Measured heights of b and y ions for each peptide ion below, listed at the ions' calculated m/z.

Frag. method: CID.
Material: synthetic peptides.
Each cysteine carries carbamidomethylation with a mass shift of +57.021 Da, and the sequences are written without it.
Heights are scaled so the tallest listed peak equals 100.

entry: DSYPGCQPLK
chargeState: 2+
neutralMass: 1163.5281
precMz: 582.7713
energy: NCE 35
peaks:
  - [1018.430, 3, "b9"]
  - [962.476, 2, "y8"]
  - [905.346, 1, "b8"]
  - [808.293, 3, "b7"]
  - [799.413, 100, "y7"]
  - [702.360, 4, "y6"]
  - [680.234, 1, "b6"]
  - [645.339, 1, "y5"]
  - [525.258, 1, "y9²⁺"]
  - [520.204, 1, "b5"]
  - [485.308, 2, "y4"]
  - [481.742, 33, "y8²⁺"]
  - [463.182, 2, "b4"]
  - [400.210, 44, "y7²⁺"]
  - [366.130, 8, "b3"]
  - [357.250, 4, "y3"]
  - [323.173, 1, "y5²⁺"]
  - [260.197, 1, "y2"]
  - [203.066, 1, "b2"]

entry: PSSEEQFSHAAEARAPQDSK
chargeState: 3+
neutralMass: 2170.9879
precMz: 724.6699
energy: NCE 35
peaks:
  - [1695.772, 1, "b16"]
  - [1598.719, 1, "b15"]
  - [1514.735, 1, "y14"]
  - [1371.581, 1, "b13"]
  - [1367.666, 1, "y13"]
  - [1300.544, 4, "b12"]
  - [1280.634, 1, "y12"]
  - [1171.501, 1, "b11"]
  - [1143.575, 2, "y11"]
  - [1100.464, 1, "b10"]
  - [1072.538, 4, "y10"]
  - [1037.975, 31, "y19²⁺"]
  - [1029.427, 8, "b9"]
  - [1013.448, 7, "b19²⁺"]
  - [1001.501, 4, "y9"]
  - [994.459, 43, "y18²⁺"]
  - [969.932, 100, "b18²⁺"]
  - [912.419, 8, "b17²⁺"]
  - [892.368, 1, "b8"]
  - [886.422, 23, "y16²⁺"]
  - [872.458, 4, "y8"]
  - [848.390, 1, "b16²⁺"]
  - [821.900, 14, "y15²⁺"]
  - [805.336, 2, "b7"]
  - [801.421, 1, "y7"]
  - [799.863, 5, "b15²⁺"]
  - [764.345, 4, "b14²⁺"]
  - [757.871, 16, "y14²⁺"]
  - [684.337, 13, "y13²⁺"]
  - [658.268, 3, "b6"]
  - [650.776, 3, "b12²⁺"]
  - [645.320, 4, "y6"]
  - [640.821, 8, "y12²⁺"]
  - [586.254, 2, "b11²⁺"]
  - [574.283, 5, "y5"]
  - [572.291, 5, "y11²⁺"]
  - [536.773, 3, "y10²⁺"]
  - [530.209, 4, "b5"]
  - [515.217, 3, "b9²⁺"]
  - [501.254, 3, "y9²⁺"]
  - [477.230, 1, "y4"]
  - [436.733, 12, "y8²⁺"]
  - [401.214, 2, "y7²⁺"]
  - [401.167, 2, "b4"]
  - [349.172, 1, "y3"]
  - [323.164, 1, "y6²⁺"]
  - [272.124, 1, "b3"]
  - [239.119, 1, "y4²⁺"]
  - [234.145, 11, "y2"]

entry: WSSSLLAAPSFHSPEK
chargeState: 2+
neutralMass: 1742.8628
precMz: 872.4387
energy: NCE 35
peaks:
  - [1597.765, 1, "b15"]
  - [1557.791, 1, "y15"]
  - [1470.759, 1, "y14"]
  - [1468.722, 1, "b14"]
  - [1383.727, 1, "y13"]
  - [1371.669, 8, "b13"]
  - [1296.695, 4, "y12"]
  - [1284.637, 7, "b12"]
  - [1183.611, 32, "y11"]
  - [1147.578, 1, "b11"]
  - [1070.526, 57, "y10"]
  - [1000.510, 28, "b10"]
  - [999.489, 59, "y9"]
  - [928.452, 100, "y8"]
  - [913.478, 1, "b9"]
  - [831.400, 2, "y7"]
  - [816.425, 12, "b8"]
  - [799.386, 5, "b15²⁺"]
  - [779.399, 3, "y15²⁺"]
  - [745.388, 7, "b7"]
  - [744.367, 2, "y6"]
  - [735.883, 14, "y14²⁺"]
  - [692.367, 4, "y13²⁺"]
  - [686.338, 1, "b13²⁺"]
  - [674.351, 5, "b6"]
  - [648.851, 1, "y12²⁺"]
  - [642.822, 1, "b12²⁺"]
  - [597.299, 3, "y5"]
  - [592.309, 1, "y11²⁺"]
  - [561.267, 4, "b5"]
  - [500.248, 1, "y9²⁺"]
  - [460.240, 6, "y4"]
  - [448.183, 1, "b4"]
  - [373.208, 5, "y3"]
  - [361.151, 1, "b3"]
  - [276.155, 1, "y2"]
  - [274.119, 1, "b2"]